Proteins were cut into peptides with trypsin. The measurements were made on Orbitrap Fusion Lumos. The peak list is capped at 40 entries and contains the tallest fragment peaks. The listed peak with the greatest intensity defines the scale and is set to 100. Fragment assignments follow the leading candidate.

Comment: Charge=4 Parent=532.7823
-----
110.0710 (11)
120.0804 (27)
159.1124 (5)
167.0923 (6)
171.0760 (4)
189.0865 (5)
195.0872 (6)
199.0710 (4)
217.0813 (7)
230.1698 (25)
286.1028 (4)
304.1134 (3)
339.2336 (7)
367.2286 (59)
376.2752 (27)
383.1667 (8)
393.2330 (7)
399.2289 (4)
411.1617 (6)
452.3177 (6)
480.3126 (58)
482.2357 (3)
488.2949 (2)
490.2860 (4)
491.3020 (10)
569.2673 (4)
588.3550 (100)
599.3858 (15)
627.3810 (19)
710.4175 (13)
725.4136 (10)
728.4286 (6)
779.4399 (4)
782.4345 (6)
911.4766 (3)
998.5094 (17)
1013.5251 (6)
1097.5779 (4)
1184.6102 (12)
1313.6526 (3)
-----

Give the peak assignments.
376.2752 y1 +K(tmt), 491.3020 y2 +D, 588.3550 y3 +P, 725.4136 y4 +H, 782.4345 y5 +G, 911.4766 y6 +E, 998.5094 y7 +S, 1097.5779 y8 +V, 1184.6102 y9 +S, 1313.6526 y10 +E, 367.2286 b1 +(tmt)-H, 480.3126 b2 +L, 627.3810 b3 +F, 728.4286 b4 +T, 710.4175 b4-H2O, 399.2289 b5-H2O++, 1013.5251 b7-H2O, 339.2336 a1, 452.3177 a2, 599.3858 a3, 167.0923 int(GH-CO), 171.0760 int(TS-H2O), 189.0865 int(TS), 195.0872 int(GH), 199.0710 int(SE-H2O), 217.0813 int(SE), 286.1028 int(SES-H2O), 304.1134 int(SES), 411.1617 int(SEGH), 110.0710 Imm-H, 120.0804 Imm-F, 230.1698 tag ion

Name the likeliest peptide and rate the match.
* (tmt)-HLFTSESVSEGHPDK(tmt) (firm, 99%)

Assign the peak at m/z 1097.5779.
m/z: 1097.5779 | Ion: y8 | Description: the last 8 residues (VSEGHPDK), charge 1+

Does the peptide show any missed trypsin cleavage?
No site was missed.